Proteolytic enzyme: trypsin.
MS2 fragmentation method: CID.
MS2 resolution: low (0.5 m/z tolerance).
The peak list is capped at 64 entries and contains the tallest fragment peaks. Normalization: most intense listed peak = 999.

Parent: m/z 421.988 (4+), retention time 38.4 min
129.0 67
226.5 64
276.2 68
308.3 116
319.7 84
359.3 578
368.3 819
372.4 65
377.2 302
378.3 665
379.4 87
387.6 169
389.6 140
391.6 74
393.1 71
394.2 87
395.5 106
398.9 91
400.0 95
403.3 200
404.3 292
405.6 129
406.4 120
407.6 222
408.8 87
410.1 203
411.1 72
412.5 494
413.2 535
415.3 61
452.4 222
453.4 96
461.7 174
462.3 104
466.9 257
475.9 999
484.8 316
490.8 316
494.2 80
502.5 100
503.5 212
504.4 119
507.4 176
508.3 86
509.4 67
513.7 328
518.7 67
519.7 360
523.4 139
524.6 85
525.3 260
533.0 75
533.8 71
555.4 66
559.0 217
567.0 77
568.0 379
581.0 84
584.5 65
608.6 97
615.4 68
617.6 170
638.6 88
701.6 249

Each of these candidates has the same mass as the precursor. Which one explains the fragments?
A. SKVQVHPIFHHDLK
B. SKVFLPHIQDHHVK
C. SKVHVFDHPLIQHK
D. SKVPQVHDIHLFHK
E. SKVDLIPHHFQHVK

C = SKVHVFDHPLIQHK.

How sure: 0.99
Peaks accounted for: [(276.2, "b5^2"), (368.3, "y6^2"), (394.2, "y3-H2O"), (407.6, "b7^2"), (412.5, "y3"), (452.4, "b4"), (475.9, "b8^2"), (490.8, "y12^3"), (513.7, "b13^3"), (525.3, "y4"), (568.0, "y9^2"), (581.0, "b10^2"), (617.6, "y10^2"), (638.6, "y5"), (701.6, "b12^2")]